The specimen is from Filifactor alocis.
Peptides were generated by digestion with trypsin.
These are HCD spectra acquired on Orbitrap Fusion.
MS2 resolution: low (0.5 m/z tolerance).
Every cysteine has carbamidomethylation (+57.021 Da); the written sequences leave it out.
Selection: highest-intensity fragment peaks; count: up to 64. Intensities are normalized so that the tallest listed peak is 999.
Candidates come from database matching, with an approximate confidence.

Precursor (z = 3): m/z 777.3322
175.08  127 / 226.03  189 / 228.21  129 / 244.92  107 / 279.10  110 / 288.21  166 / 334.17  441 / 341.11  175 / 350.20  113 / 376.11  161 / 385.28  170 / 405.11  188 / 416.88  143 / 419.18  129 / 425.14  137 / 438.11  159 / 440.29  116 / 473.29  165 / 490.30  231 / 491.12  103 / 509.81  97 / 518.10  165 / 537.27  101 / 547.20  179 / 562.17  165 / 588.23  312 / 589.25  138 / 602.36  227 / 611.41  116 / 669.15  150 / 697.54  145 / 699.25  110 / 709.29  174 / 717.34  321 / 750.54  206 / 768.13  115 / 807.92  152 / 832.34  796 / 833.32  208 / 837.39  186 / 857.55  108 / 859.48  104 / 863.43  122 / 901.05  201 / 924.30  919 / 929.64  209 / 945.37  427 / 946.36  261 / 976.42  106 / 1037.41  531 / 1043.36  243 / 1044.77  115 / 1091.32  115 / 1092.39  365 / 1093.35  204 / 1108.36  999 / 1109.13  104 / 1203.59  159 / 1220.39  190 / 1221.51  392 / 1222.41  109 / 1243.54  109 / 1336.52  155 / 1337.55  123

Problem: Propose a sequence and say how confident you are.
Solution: QNTEDENYDEFLDEYHLR (prob. 99%)

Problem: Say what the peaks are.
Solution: 175.08 = y1, 226.03 = b2-NH3, 288.21 = y2, 416.88 = y6++, 425.14 = y3, 473.29 = y7++ or b4, 588.23 = y4, 589.25 = y4 iso1, 602.36 = y9-H2O++, 611.41 = y9++, 699.25 = y5-H2O or b6-H2O, 717.34 = y5, 750.54 = y11++, 832.34 = y6, 833.32 = y6 iso1, 929.64 = y14++, 945.37 = y7, 946.36 = y7 iso1, 1091.32 = b9-H2O, 1092.39 = y8, 1093.35 = y8 iso1, 1220.39 = b10-H2O, 1221.51 = y9, 1222.41 = y9 iso1, 1336.52 = y10, 1337.55 = y10 iso1